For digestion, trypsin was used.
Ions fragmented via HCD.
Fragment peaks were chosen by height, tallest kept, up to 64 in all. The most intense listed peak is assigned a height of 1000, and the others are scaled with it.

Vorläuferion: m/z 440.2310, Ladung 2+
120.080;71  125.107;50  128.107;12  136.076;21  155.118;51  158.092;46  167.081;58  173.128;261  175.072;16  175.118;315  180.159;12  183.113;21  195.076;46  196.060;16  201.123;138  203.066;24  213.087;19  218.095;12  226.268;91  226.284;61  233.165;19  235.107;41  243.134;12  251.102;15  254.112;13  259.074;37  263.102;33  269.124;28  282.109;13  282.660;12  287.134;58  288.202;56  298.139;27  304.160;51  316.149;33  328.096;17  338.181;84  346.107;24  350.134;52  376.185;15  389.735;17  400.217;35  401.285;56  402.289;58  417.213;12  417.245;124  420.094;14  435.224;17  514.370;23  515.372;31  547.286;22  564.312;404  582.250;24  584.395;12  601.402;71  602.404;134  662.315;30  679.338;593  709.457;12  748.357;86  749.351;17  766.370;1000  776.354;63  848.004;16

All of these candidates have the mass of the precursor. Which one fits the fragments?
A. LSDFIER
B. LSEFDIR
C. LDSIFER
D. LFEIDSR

LSDFIER, candidate A.

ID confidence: secure, 99%
Fragment ions: y1 +R (175.12), y2 +E (304.16), y3 +I (417.25), y4 +F (564.31), y4²⁺ (282.66), y5 +D (679.34), y6 +S (766.37), b2 +LS (201.12), b3 +D (316.15), y1-NH3 (158.09), y2-NH3 (287.13), y3-NH3 (400.22), y4-NH3 (547.29), y5-NH3 (662.32), y6-H2O (748.36), y6-NH3 (749.35), b2-H2O (183.11), b3-H2O (298.14), a2 (173.13), SD-CO internal (175.07), SD internal (203.07), DF-CO internal (235.11), IE internal (243.13), DF internal (263.10), SDF internal (350.13), DFI internal (376.19), imm. F (120.08)